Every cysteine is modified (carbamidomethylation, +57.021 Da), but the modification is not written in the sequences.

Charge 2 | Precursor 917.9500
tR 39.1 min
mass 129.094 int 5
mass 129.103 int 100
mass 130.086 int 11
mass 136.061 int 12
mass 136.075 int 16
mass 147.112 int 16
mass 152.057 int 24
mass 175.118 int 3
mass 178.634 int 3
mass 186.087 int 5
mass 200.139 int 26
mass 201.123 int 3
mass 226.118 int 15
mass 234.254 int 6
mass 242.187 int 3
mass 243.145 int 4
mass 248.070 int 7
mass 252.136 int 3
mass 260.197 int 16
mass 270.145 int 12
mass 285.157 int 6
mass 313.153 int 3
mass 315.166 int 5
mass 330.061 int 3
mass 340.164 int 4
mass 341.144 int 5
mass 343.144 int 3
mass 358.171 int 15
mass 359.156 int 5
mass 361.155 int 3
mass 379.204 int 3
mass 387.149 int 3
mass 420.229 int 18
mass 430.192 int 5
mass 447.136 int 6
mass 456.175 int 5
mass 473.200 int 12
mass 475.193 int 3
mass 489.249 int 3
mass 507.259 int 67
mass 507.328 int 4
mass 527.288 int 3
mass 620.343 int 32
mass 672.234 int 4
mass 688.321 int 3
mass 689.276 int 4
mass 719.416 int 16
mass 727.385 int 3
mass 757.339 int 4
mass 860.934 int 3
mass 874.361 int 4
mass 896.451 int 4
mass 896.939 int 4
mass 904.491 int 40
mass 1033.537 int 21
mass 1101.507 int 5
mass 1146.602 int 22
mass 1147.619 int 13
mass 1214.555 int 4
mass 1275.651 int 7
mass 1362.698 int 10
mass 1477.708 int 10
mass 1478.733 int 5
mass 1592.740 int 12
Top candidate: (carb)-AKDDSELEGQVISCLK
Estimated confidence: very high, 99%
Mods: carbamylation on the N-terminus | Theoretical neutral mass: 1833.8778 Da | Explained intensity: 72% | Protein's organism: Homo sapiens | Neutral mass: 1833.885 Da | Residues the ladder does not order: G9-Q10
Peak identities: 147.112 y1 +K, 260.197 y2 +L, 420.229 y3 +C, 507.259 y4 +S, 620.343 y5 +I, 719.416 y6 +V, 904.491 y8 +GQ, 1033.537 y9 +E, 1146.602 y10 +L, 1275.651 y11 +E, 1362.698 y12 +S, 1477.708 y13 +D, 1592.740 y14 +D, 860.934 y15++ +K, 243.145 b2 +(carb)-AK, 358.171 b3 +D, 473.200 b4 +D, 689.276 b6 +SE, 129.103 y1-H2O, 130.086 y1-NH3, 242.187 y2-H2O, 489.249 y4-H2O, 226.118 b2-NH3, 340.164 b3-H2O, 341.144 b3-NH3, 456.175 b4-NH3, 186.087 int(GQ), 201.123 int(IS), 248.070 int(SC), 285.157 int(GQV), 343.144 int(ISC-H2O), 359.156 int(KDD), 361.155 int(ISC), 447.136 int(DDSE)

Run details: The sample material stems from Homo sapiens. The sample: material: lung tissue; clinical group: lung squamous cell carcinoma tumor; method: label-free LC-MS/MS, Q Exactive, basic reversed-phase fractionation; fraction: bRPLC fraction 05. Peptides were produced with trypsin as the protease. For these spectra the fragmentation method was HCD.